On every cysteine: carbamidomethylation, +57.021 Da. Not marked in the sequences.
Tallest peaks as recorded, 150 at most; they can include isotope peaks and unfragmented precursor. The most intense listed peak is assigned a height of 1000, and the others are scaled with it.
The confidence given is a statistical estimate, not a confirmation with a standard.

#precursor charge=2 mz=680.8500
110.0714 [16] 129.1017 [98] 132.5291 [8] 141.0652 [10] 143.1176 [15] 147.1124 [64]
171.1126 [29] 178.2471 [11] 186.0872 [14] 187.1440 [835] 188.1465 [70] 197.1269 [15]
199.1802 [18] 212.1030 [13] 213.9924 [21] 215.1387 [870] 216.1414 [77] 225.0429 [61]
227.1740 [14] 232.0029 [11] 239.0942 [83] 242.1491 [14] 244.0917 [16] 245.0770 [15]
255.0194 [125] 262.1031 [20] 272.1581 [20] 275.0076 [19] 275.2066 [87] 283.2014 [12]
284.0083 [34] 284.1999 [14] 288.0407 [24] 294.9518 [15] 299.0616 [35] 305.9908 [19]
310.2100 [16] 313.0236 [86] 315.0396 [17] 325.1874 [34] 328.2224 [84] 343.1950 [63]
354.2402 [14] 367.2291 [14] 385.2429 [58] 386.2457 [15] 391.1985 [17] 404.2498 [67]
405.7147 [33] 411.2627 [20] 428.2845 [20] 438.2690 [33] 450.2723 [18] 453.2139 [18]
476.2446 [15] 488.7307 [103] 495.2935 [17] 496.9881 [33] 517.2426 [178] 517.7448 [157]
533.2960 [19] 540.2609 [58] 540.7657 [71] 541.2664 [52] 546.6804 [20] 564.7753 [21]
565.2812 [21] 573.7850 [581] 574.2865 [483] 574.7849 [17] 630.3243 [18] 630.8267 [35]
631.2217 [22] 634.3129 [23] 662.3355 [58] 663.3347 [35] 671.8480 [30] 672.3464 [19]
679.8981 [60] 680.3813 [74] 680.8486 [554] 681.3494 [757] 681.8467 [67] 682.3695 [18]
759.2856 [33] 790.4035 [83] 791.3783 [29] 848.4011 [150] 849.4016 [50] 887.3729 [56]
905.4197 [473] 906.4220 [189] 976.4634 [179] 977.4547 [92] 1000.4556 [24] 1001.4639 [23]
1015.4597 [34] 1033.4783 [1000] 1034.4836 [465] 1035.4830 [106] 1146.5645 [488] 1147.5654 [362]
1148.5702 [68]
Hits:
* TLLGAGGEEEEKK [0.99]
Mods: none; Calculated mass: 1359.6882 Da; Matched intensity: 84%; Residues the ladder does not order: none
Annotation: 129.1017 is y1-H2O | 143.1176 is LG-CO internal | 147.1124 is y1 | 171.1126 is LG internal | 186.0872 is GAG internal | 187.1440 is a2 | 188.1465 is a2 13C | 197.1269 is b2-H2O | 199.1802 is LL-CO internal | 215.1387 is b2 | 216.1414 is b2 13C | 227.1740 is LL internal | 242.1491 is LGA internal | 244.0917 is GGE internal | 275.2066 is y2 | 310.2100 is b3-H2O | 328.2224 is b3 | 367.2291 is b4-H2O | 385.2429 is b4 | 386.2457 is b4 13C | 404.2498 is y3 | 438.2690 is b5-H2O | 453.2139 is y8(2+) | 488.7307 is y9(2+) | 495.2935 is b6-H2O | 517.2426 is y10(2+) | 517.7448 is y10(2+) 13C | 533.2960 is y4 | 564.7753 is y11-H2O(2+) | 565.2812 is y11-H2O(2+) 13C | 573.7850 is y11(2+) | 574.2865 is y11(2+) 13C | 574.7849 is y11(2+) 13C2 | 630.3243 is y12(2+) | 662.3355 is y5 | 663.3347 is y5 13C | 671.8480 is p-H2O(2+) | 672.3464 is p-H2O(2+) 13C | 680.8486 is p(2+) | 681.3494 is p(2+) 13C | 681.8467 is p(2+) 13C2 | 791.3783 is y6 | 848.4011 is y7 | 849.4016 is y7 13C | 905.4197 is y8 | 906.4220 is y8 13C | 976.4634 is y9 | 1015.4597 is y10-H2O | 1033.4783 is y10 | 1034.4836 is y10 13C | 1035.4830 is y10 13C2 | 1146.5645 is y11 | 1147.5654 is y11 13C | 1148.5702 is y11 13C2

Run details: The biological material was derived from Homo sapiens. Fragmentation used: HCD.